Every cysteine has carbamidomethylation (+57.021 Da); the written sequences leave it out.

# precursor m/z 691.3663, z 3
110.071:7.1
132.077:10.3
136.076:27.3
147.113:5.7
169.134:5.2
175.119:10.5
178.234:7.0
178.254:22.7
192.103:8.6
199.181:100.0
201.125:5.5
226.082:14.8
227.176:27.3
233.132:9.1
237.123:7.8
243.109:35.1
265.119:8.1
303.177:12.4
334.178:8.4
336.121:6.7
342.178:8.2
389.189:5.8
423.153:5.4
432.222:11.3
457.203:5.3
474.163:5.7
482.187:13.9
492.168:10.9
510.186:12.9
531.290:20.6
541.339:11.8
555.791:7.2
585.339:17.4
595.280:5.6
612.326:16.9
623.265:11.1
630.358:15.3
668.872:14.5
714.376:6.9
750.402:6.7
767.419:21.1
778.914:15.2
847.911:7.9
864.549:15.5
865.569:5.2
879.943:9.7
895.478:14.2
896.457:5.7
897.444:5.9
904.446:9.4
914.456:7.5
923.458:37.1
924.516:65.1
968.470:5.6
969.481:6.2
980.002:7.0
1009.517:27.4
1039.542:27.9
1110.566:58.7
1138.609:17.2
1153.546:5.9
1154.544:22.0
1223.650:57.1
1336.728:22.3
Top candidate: IISSDGYILTNQHVVEGAR [very high]
Molecular formula: C90H146N26O30
Error: +3.5 ppm
Observed mass: 2071.077 Da
Order not fixed by the main ion series: S4-D5, G17-A18
Peak assignments:
| m/z | ion |
|---|---|
| 199.181 | a2 |
| 1110.566 | y10 |
| 1223.650 | y11 |
| 923.458 | y17++ |
| 243.109 | int NQ |
| 1009.517 | y9 |
| 136.076 | Imm-Y |
| 227.176 | b2 |
| 1336.728 | y12 |
| 767.419 | y7 |
| 531.290 | y5 |
| 612.326 | y11++ |
| 630.358 | y6 |
| 778.914 | y14++ |
| 668.872 | y12++ |
| 895.478 | y8 |
| 303.177 | y3 |
| 432.222 | y4 |
| 175.119 | y1 |
| 879.943 | y16++ |
| 334.178 | int GYI |
| 914.456 | y17-H2O++ |
| 555.791 | y10++ |
| 110.071 | Imm-H |
| 980.002 | y18++ |
| 336.121 | int DGY |
| 750.402 | y13++ |
| 201.125 | int IS |
| 423.153 | int SDGY |

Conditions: Species of origin: Moorella thermoacetica ATCC 39073. Digested with trypsin. How were the spectra acquired? On Orbitrap Fusion Lumos, using HCD.